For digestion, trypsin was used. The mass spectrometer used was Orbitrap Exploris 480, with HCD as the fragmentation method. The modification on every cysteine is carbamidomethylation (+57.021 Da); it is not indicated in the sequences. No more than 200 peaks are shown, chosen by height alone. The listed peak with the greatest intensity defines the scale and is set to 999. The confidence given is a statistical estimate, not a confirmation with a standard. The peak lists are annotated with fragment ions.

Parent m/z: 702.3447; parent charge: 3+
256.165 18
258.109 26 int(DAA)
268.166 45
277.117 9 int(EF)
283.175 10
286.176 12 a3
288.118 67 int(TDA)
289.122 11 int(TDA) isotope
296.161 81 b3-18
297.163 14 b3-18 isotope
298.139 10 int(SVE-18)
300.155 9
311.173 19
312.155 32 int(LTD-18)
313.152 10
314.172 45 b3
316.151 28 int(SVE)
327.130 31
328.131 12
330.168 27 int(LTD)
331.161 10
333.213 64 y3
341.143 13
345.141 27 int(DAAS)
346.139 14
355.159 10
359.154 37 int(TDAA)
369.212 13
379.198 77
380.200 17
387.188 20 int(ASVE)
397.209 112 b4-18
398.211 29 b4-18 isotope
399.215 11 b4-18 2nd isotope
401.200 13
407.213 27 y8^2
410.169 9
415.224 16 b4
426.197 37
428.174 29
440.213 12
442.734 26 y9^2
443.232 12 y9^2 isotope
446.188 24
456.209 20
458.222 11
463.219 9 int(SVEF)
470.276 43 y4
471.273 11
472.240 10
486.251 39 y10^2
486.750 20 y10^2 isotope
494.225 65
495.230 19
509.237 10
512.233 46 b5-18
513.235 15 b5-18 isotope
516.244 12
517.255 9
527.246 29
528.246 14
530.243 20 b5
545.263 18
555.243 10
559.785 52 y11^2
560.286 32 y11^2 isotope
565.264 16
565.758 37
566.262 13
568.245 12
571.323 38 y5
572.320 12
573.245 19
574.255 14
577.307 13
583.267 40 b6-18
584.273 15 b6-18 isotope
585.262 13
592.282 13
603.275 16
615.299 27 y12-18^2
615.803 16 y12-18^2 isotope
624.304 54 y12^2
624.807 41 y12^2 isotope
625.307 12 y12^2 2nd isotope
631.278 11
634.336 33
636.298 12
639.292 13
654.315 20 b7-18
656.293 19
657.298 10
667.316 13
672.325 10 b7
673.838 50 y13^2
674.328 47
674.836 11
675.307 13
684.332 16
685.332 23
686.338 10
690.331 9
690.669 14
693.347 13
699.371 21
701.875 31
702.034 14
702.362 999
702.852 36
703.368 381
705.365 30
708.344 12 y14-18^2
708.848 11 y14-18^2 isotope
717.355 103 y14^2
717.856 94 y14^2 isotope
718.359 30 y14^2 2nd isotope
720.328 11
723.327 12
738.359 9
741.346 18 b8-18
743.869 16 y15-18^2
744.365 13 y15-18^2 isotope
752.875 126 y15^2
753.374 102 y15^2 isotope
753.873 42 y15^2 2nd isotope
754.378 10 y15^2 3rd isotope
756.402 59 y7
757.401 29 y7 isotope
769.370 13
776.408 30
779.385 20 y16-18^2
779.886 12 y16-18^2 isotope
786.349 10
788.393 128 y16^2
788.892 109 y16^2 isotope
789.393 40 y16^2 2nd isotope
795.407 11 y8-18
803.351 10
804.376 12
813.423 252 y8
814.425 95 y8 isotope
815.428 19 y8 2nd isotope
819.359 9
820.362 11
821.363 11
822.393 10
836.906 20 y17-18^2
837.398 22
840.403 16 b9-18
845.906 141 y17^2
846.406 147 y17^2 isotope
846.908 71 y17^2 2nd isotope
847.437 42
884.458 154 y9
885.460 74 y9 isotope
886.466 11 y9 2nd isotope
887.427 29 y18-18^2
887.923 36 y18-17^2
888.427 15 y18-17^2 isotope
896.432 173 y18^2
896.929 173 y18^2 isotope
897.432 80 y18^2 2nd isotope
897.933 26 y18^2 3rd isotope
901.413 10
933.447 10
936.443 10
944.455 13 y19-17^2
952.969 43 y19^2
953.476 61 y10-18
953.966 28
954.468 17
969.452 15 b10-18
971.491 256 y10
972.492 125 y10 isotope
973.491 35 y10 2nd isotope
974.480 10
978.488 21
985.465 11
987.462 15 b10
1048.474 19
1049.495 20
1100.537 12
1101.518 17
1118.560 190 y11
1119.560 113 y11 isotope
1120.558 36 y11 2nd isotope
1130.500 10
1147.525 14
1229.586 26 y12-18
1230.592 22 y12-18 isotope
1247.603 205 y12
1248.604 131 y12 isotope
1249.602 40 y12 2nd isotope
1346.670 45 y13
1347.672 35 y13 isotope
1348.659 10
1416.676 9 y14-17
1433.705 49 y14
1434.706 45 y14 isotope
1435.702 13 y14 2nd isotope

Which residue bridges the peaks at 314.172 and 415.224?
For a gap of 101.052, the match is threonine (T), with residue mass 101.048.

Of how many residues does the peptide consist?
A total of 21 residues.

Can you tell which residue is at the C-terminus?
Lysine, K.

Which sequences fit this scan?
EALTDAASVEFSAGGQTHSVK
Estimated probability: 0.99